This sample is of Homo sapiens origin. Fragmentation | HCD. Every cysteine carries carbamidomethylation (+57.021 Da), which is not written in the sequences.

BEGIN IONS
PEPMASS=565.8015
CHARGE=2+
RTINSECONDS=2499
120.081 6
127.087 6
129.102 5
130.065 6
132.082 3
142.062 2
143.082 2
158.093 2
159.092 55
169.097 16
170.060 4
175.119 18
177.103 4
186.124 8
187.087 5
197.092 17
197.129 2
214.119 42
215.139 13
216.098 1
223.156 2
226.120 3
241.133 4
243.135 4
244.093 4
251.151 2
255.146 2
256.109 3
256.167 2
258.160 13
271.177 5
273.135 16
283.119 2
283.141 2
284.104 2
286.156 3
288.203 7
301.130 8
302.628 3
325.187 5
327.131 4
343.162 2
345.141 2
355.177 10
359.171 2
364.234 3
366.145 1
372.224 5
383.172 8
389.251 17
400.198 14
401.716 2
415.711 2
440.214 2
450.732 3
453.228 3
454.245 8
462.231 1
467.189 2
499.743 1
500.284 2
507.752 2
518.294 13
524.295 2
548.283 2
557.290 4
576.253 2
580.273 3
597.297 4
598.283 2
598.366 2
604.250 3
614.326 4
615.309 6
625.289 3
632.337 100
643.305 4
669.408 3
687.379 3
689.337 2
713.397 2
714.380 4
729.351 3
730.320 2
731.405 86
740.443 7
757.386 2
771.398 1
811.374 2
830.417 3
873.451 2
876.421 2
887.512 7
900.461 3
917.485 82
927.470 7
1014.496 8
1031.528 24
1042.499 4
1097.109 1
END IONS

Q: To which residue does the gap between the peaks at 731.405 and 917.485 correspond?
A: That is a gap of 186.080, so it matches tryptophan (W) (residue mass 186.079).

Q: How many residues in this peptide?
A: 9 residues.

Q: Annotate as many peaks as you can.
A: 175.119 [y1 +R], 288.203 [y2 +L], 389.251 [y3 +T], 518.294 [y4 +E], 632.337 [y5 +N], 731.405 [y6 +V], 917.485 [y7 +W], 1031.528 [y8 +N], 214.119 [b2 +VN], 400.198 [b3 +W], 158.093 [y1-NH3], 271.177 [y2-NH3], 372.224 [y3-NH3], 500.284 [y4-H2O], 614.326 [y5-H2O], 615.309 [y5-NH3], 713.397 [y6-H2O], 714.380 [y6-NH3], 900.461 [y7-NH3], 450.732 [y7-NH3++], 1014.496 [y8-NH3], 507.752 [y8-NH3++], 197.092 [b2-NH3], 383.172 [b3-NH3], 186.124 [a2], 557.290 [parent-NH3++], 197.129 [int TL-H2O], 215.139 [int TL], 216.098 [int NE-CO], 244.093 [int NE], 258.160 [int WV-CO], 273.135 [int NW-CO], 286.156 [int WV], 301.130 [int NW], 327.131 [int NET-H2O], 343.162 [int VNE], 345.141 [int NET], 159.092 [W immonium]

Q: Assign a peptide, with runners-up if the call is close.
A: VNWVNETLR (99%)